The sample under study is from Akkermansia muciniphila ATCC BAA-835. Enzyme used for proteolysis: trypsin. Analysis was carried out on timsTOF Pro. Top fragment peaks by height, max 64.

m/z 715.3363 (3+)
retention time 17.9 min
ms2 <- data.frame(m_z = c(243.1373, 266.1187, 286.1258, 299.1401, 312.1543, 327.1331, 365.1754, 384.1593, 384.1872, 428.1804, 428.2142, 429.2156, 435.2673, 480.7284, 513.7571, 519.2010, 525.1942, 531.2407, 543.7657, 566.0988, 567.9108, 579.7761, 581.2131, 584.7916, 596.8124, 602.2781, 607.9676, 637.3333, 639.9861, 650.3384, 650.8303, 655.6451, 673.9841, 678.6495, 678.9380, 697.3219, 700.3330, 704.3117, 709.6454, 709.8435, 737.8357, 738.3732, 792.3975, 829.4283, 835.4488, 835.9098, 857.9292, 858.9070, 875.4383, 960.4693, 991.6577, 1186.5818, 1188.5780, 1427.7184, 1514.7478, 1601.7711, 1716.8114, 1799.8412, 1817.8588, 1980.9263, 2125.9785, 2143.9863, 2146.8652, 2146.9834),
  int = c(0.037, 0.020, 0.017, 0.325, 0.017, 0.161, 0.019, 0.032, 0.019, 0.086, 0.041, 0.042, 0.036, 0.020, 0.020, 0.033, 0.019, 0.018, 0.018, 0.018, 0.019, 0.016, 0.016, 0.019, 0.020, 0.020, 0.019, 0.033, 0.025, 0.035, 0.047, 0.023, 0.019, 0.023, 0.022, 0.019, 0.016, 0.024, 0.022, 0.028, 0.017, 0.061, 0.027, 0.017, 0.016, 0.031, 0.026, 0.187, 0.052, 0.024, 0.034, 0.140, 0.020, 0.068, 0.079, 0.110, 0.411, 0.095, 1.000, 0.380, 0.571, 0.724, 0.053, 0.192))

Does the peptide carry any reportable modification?
Affirmative: deamidation on N4.

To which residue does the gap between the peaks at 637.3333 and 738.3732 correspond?
The match is threonine (T): gap 101.0399, residue mass 101.0477.

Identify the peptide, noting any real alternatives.
1. YYTN[Deamidated]SSQLPVDHTSDLFR	0.98

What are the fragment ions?
y3: 435.2673
y5: 637.3333
y6: 738.3732
y7: 875.4383
y10: 1186.5818
y11(2+): 650.3384
y12: 1427.7184
y13: 1514.7478
y14: 1601.7711
y15: 1716.8114
y15(2+): 858.9070
y16: 1817.8588
y17: 1980.9263
b2: 327.1331
b3: 428.1804
y7-H2O(2+): 429.2156
y10-H2O(2+): 584.7916
y14-H2O(2+): 792.3975
y16-H2O: 1799.8412
b4-H2O: 525.1942
a2: 299.1401
prec: 2143.9863
PVD internal: 312.1543

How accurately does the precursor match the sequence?
Calculation gives m/z 715.3359, hence an error of +0.6 ppm.

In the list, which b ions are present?
b2 and b3.

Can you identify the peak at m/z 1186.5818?
The ion observed at m/z 1186.5818 is y10. It represents the last 10 residues (PVDHTSDLFR), charge 1+.